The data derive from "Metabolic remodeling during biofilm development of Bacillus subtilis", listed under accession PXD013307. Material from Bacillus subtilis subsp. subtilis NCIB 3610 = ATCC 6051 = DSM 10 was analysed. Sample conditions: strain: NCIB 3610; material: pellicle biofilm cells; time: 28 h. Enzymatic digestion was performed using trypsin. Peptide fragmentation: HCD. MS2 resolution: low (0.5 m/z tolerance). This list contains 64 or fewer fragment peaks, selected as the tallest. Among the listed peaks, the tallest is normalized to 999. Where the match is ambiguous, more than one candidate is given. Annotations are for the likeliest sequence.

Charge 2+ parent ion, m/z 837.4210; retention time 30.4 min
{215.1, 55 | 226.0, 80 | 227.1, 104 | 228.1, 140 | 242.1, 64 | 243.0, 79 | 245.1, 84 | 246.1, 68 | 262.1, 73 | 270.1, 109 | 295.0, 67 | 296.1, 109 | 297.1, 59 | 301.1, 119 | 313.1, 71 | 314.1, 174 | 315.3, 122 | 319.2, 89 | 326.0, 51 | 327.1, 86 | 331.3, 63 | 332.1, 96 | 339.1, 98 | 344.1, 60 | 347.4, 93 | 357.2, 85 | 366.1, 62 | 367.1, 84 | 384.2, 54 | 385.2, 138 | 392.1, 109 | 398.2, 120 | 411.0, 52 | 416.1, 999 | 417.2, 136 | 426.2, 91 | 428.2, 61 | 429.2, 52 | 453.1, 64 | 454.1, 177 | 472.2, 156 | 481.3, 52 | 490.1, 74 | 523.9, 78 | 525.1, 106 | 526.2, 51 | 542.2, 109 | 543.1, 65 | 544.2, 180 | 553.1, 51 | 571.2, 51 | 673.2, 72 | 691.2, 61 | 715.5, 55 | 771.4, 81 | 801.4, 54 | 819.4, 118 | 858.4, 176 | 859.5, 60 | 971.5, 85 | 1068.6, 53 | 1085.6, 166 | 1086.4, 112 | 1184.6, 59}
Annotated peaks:
mz,ion
262.1,y2 +DK
319.2,y3 +G
416.1,y4 +P
544.2,y5 +K
771.4,y7 +NL
858.4,y8 +S
971.5,y9 +L
1085.6,y10 +N
1184.6,y11 +V
715.5,y14^2+ +SAS
245.1,b2 +EN[Deamidated]
332.1,b3 +S
490.1,b5 +AS
301.1,y3-H2O
398.2,y4-H2O
1068.6,y10-NH3
227.1,b2-H2O
228.1,b2-NH3
314.1,b3-H2O
472.2,b5-H2O
571.2,b6-H2O
417.2,y4 M+1
859.5,y8 M+1
1086.4,y10 M+1
Assignment: EN[Deamidated]SASVNLSNLKPGDK
Estimated probability: 0.90
Alternative assignments: none found
Theoretical neutral mass: 1672.8268 Da
Precursor error: +0.4 ppm
Share of listed intensity explained: 52%
Species: Bacillus subtilis
Measured neutral mass: 1672.827 Da
Order not fixed by the main ion series: E1-N2, A4-S5, N10-L11, D15-K16